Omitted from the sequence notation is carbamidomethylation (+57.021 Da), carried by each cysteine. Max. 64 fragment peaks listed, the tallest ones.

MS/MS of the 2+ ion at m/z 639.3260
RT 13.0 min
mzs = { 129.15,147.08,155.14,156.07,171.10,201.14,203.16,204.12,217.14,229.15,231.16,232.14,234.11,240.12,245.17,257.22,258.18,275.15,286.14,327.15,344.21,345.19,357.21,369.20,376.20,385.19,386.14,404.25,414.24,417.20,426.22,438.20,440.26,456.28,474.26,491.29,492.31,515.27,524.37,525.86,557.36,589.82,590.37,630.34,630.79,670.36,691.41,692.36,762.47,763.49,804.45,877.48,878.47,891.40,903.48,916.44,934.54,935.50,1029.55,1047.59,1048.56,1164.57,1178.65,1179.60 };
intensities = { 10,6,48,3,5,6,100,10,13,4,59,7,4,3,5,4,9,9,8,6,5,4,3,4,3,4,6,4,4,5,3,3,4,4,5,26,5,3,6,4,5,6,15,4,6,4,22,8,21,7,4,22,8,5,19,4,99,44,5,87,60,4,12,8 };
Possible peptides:
* VMLGDATVSEQK [confident]
PTMs: none | Formula: C53H92N14O20S | Theoretical neutral mass: 1276.6333 Da | Bond coverage: 11 of 11 | Protein match: Uncharacterized protein (Nmar_0849, A9A1B0) | Position in protein: 41-52 | Species: Nitrosopumilus maritimus
Annotated peaks:
- 203.16: a2
- 934.54: y9
- 1047.59: y10
- 1048.56: y10 iso1
- 231.16: b2
- 935.50: y9 iso1
- 491.29: y4
- 877.48: y8
- 691.41: y6
- 762.47: y7
- 590.37: y5
- 1178.65: y11
- 129.15: y1-H2O
- 258.18: y2-NH3
- 275.15: y2
- 878.47: y8 iso1
- 1179.60: y11 iso1
- 692.36: y6 iso1
- 763.49: y7 iso1
- 589.82: y11^2
- 524.37: y10^2
- 147.08: y1
- 492.31: y4 iso1
- 1029.55: y10-H2O
- 474.26: y4-NH3
- 344.21: b3
- 916.44: y9-H2O
- 257.22: y2-H2O
- 630.34: p-H2O^2
- 404.25: y3
- 670.36: b7-H2O

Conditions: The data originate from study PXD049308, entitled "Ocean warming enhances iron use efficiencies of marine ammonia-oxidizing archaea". The sample comes from Nitrosopumilus maritimus SCM1. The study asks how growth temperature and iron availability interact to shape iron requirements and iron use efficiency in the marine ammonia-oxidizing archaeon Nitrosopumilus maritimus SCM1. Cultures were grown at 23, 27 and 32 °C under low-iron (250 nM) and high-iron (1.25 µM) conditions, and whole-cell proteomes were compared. Conditions of this sample: strain: SCM1; material: whole cells; medium: trace metal clean medium with 1 mM ammonia. Proteins were proteolysed with trypsin. The spectra were recorded on Orbitrap Fusion. Fragments were measured at unit resolution, so match them within 0.5 m/z.